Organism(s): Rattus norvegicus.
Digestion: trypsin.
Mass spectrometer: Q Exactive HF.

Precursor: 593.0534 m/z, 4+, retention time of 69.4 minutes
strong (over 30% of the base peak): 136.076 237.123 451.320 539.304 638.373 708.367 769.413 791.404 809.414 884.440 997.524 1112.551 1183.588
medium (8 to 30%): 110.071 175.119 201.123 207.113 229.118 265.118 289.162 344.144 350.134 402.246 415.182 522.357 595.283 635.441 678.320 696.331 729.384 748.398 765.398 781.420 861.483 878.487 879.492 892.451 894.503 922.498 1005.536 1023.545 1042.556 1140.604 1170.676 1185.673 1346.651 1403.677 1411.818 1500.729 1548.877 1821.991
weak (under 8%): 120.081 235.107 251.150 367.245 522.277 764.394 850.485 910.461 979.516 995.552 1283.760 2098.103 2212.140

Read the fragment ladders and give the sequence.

The precursor m/z of 593.0534 at charge 4+ translates to a neutral mass of 2368.184 Da.

y fragments, read from the C-terminus, starting with one water and one proton (19.018):
y1 175.119: +156.101 = R
y2 289.162: +114.043 = N
y3 402.246: +113.084 = L/I
y4 539.304: +137.058 = H
y5 638.373: +99.069 = V
y6 769.413: +131.040 = M
y7 884.440: +115.027 = D
y8 997.524: +113.084 = L/I
y9 1112.551: +115.027 = D
y10 1183.588: +71.037 = A
y11 1346.651: +163.063 = Y
End of the y ladder to MH+: 1022.54 = an open gap

From the N-terminus, the b series, with one proton (1.007) as its origin:
b? 367.245: +366.238 = an open gap
b? 708.367: +341.122 = an open gap
b? 809.414: +101.047 = T
b? 922.498: +113.084 = L/I
b? 1023.545: +101.047 = T

Together the steps give [366.238 Da][341.122 Da]TLTYADLDMVHLNR, with each open stretch written as its mass. Each L may be isoleucine.

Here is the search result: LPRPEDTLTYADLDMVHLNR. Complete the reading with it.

- LPR: calculated 366.238, observed 366.238
- PED: calculated 341.122, observed 341.122
Peptide mass: 2368.185 Da (calculated).

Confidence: very strong
Fragment annotation: 110.071 imm. H | 136.076 imm. Y | 175.119 y_1 | 201.123 int. DL-CO | 207.113 int. YA-CO | 229.118 int. DL | 235.107 int. YA | 237.123 int. TY-CO | 251.150 int. HL | 265.118 int. TY | 289.162 y_2 | 344.144 int. DLD | 350.134 int. YAD | 367.245 b_3 | 402.246 y_3 | 415.182 int. ADLD | 522.277 y_4-NH3 | 539.304 y_4 | 595.283 int. PRPED | 638.373 y_5 | 696.331 int. PRPEDT | 708.367 b_6 | 769.413 y_6 | 781.420 a_7 | 791.404 b_7-H2O | 809.414 b_7 | 884.440 y_7 | 894.503 a_8 | 922.498 b_8 | 979.516 y_8-H2O | 995.552 a_9 | 997.524 y_8 | 1005.536 b_9-H2O | 1023.545 b_9 | 1112.551 y_9 | 1183.588 y_10 | 1346.651 y_11